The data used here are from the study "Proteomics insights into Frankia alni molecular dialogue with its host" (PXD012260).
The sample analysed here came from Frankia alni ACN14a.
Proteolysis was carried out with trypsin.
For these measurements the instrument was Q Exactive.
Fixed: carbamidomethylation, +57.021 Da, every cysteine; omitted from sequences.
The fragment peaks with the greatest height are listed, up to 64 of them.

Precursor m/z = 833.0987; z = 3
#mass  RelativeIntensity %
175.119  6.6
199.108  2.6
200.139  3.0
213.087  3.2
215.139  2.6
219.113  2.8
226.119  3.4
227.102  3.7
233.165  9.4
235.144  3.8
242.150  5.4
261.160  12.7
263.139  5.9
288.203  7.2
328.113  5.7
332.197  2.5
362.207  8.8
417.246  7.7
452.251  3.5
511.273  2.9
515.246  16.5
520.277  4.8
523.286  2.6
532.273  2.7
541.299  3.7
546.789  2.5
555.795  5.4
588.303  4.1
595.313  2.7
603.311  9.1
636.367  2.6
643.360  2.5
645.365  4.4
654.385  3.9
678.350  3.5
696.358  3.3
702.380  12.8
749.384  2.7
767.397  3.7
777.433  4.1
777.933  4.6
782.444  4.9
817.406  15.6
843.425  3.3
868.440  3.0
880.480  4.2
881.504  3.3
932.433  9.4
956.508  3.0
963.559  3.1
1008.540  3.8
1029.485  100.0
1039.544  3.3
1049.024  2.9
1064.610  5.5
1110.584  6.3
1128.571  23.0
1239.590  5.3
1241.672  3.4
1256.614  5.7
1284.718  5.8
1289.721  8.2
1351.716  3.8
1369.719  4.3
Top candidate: FLTPEPGTITAIQVPDDVADEIR
Match confidence: 99%
PTMs: none; Elemental formula: C111H177N27O38; Species: Frankia alni; Order not fixed by the main ion series: F1-L2, P4-E5, P6-T8, T10-I12, Q13-V14
Assignments: y1 at 175.12; int. TP at 199.11; int. PD at 213.09; int. LT at 215.14; int. PE at 227.10; a2 at 233.17; int. IQ at 242.15; b2 at 261.16; y2 at 288.20; int. PDD at 328.11; b3 at 362.21; y3 at 417.25; y9++ at 515.25; y4 at 532.27; int. PGTITA at 541.30; b5 at 588.30; int. PEPGTI at 595.31; y5 at 603.31; y6 at 702.38; y7 at 817.41; b8 at 843.43; y8 at 932.43; b9 at 956.51; y9 at 1029.49; b10-H2O at 1039.54; b11-H2O at 1110.58; y11-NH3 at 1239.59; b12 at 1241.67; y11 at 1256.61; b13-H2O at 1351.72